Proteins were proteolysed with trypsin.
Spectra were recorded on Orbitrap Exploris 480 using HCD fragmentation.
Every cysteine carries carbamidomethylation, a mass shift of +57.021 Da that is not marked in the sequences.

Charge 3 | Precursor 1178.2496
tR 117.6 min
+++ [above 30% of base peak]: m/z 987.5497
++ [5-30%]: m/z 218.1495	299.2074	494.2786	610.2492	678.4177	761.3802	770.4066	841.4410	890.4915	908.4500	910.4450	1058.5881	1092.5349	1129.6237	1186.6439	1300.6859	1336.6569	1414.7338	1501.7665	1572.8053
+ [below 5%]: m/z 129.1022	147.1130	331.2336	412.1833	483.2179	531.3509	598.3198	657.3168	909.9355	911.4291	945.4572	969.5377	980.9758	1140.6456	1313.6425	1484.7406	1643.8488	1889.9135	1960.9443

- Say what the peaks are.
  y1 +K	147.11
y2 +A	218.15
y3 +I	331.23
y5 +SL	531.35
y6 +F	678.42
y8 +PD	890.49
y9 +P	987.55
y9(2+)	494.28
y10 +A	1058.59
y11 +A	1129.62
y12 +G	1186.64
y13 +N	1300.69
y14 +N	1414.73
y15 +S	1501.77
y16 +A	1572.81
y17 +A	1643.85
b3 +KAV	299.21
b6 +PSD	598.32
b7 +Y	761.38
b8 +F	908.45
b10 +PS	1092.53
b12 +PF	1336.66
b17(2+)	909.94
b18 +A	1889.91
b18(2+)	945.46
b19 +A	1960.94
b19(2+)	980.98
y1-H2O	129.10
y9-H2O	969.54
y15-NH3	1484.74
internal-PNAE	412.18
internal-PNAEA	483.22
internal-PSDYF	610.25
b17(2+) iso1	910.45

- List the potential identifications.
  KAVPSDYFPSPFPNAEAAAASNNGAAPPDFSLIAK
Estimated confidence: 0.99

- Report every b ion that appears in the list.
  b3, b6, b7, b8, b10, b12, b17, b18 and b19.